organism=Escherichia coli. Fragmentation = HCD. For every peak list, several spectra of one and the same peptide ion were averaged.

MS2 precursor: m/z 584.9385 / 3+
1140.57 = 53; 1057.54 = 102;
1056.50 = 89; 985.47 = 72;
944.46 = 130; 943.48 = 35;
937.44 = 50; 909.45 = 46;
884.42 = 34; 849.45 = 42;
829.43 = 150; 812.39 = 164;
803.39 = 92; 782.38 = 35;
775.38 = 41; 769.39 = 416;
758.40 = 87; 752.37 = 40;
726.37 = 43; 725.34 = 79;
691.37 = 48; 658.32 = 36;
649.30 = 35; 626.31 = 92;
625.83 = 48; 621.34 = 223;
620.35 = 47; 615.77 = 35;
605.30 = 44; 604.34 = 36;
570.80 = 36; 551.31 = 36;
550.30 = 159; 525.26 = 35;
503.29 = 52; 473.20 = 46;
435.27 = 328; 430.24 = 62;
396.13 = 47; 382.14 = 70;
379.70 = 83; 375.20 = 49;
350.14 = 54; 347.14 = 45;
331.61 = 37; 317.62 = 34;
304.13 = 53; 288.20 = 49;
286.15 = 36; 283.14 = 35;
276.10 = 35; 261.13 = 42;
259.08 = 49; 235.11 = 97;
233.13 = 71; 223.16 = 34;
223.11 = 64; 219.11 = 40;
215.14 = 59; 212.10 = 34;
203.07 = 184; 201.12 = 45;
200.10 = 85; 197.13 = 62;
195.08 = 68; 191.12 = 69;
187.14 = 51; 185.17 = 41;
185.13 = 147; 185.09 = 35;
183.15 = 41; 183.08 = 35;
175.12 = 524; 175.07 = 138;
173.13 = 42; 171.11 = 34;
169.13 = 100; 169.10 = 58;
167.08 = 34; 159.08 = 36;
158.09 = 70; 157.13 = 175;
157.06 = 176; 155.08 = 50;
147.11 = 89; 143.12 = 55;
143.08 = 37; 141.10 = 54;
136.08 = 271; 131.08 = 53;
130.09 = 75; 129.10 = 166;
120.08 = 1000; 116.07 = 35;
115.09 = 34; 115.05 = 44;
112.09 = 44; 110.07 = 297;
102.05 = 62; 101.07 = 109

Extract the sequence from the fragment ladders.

Neutral precursor mass: 1751.794 Da, from m/z 584.9385 at charge 3+.

y ladder, starting at 19.018 for water plus a proton, read from the C-terminus:
y1 175.12: +156.10 = R
y2 288.20: +113.08 = L/I
y3 435.27: +147.07 = F
y4 550.30: +115.03 = tentatively D
y5 621.34: +71.04 = A
y6 758.40: +137.06 = H
y7 829.43: +71.03 = A
y8 944.46: +115.03 = D
y9 1057.54: +113.08 = L/I
Delta mass, final y ion to intact peptide (MH+): 695.26 = an unresolved gap

The b ions, taken from the N-terminus, build up from a proton (1.007):
b2 203.07: +202.06 = a gap that could be A + M, or C + V, or D + S
b3 350.14: +147.07 = F

Between the cleavages of b 350.14 and y 1057.54, by the precursor mass: 346.13 = an unresolved gap

Sequence with mass gaps: <gap 202.06>F<gap 346.13>LDAHA<gap 115.03>FLR. Any L could be I.

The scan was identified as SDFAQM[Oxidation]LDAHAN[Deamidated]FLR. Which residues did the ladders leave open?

202.06: SD, 202.059 by calculation
346.13: AQM[Oxidation], 346.131 by calculation
115.03: N[Deamidated], 115.027 by calculation
The peptide's calculated mass is 1751.794 Da.

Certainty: firm
What each peak is: imm Q (101.07); imm H (110.07); imm R-NH3 (112.09); imm F (120.08); y1-NH3 (158.09); a2 (175.07); y1 (175.12); int(FA-CO) (191.12); int(AQ) (200.10); b2 (203.07); int(FA) (219.11); int(M[Oxidation]L-CO) (233.13); int(M[Oxidation]L) (261.13); int(QM[Oxidation]) (276.10); y2 (288.20); int(AQM[Oxidation]) (347.14); b3 (350.14); y6 2+ (379.70); y3 (435.27); y4 (550.30); y4 13C (551.31); y5 (621.34); y6 (758.40); y7 (829.43); y8 (944.46); y9 (1057.54); y10-CH4SO (1140.57)